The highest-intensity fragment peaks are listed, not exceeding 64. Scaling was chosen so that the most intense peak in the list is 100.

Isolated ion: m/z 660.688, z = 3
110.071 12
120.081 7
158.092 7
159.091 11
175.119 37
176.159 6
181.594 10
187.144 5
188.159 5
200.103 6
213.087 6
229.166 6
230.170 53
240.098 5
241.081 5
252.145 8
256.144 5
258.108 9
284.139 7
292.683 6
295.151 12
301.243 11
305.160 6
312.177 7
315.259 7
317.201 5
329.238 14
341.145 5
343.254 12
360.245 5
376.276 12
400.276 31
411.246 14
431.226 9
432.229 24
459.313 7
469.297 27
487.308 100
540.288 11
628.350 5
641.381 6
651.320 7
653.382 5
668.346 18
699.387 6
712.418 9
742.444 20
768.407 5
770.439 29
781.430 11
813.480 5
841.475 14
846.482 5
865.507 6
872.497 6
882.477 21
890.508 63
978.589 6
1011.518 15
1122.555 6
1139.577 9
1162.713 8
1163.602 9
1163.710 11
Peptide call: [+229.1629]-VASPWAQETLQEVHR (high, 99%)
PTMs: a TMT 6/10/11-plex tag on the N-terminus | Calculated mass: 1979.0428 Da | Explained intensity: 65% | Residues whose order the peaks leave open: P4-W5
Assignments:
110.071 12 imm H
120.081 7 ?
158.092 7 y1-17
159.091 11 imm W
175.119 37 y1
176.159 6 ?
181.594 10 ?
187.144 5 ?
188.159 5 ?
200.103 6 internal AQ
213.087 6 ?
229.166 6 ?
230.170 53 intact tag
240.098 5 internal QE-18
241.081 5 ?
252.145 8 ?
256.144 5 internal PW-28
258.108 9 internal QE
284.139 7 internal PW
292.683 6 ?
295.151 12 y2-17
301.243 11 a1
305.160 6 ?
312.177 7 y2
315.259 7 ?
317.201 5 ?
329.238 14 b1
341.145 5 ?
343.254 12 ?
360.245 5 ?
376.276 12 ?
400.276 31 b2
411.246 14 y3
431.226 9 ?
432.229 24 ?
459.313 7 a3
469.297 27 b3-18
487.308 100 b3
540.288 11 y4
628.350 5 ?
641.381 6 ?
651.320 7 y5-17
653.382 5 ?
668.346 18 y5
699.387 6 ?
712.418 9 ?
742.444 20 a5
768.407 5 ?
770.439 29 b5
781.430 11 y6
813.480 5 a6
841.475 14 b6
846.482 5 ?
865.507 6 ?
872.497 6 ?
882.477 21 y7
890.508 63 ?
978.589 6 ?
1011.518 15 y8
1122.555 6 y9-17
1139.577 9 y9
1162.713 8 ?
1163.602 9 ?
1163.710 11 ?

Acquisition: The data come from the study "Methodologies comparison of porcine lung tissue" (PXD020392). The sample was obtained from Sus scrofa domesticus. Lung proteins extracted by boiling in SDS/NP-40 lysis buffer, BCA and in-gel quantitation, TMT 11-plex labelling, peptide fractionation, Orbitrap LC-MS with MS2, SPS-MS3 or RTS-MS3 acquisition. Sample details: material: lung tissue; tmt mix: control and hydrogen sulfide inhalation lung samples; fraction: fraction 4. Digested with trypsin. Fragmentation by HCD; spectra measured on Orbitrap Fusion Lumos.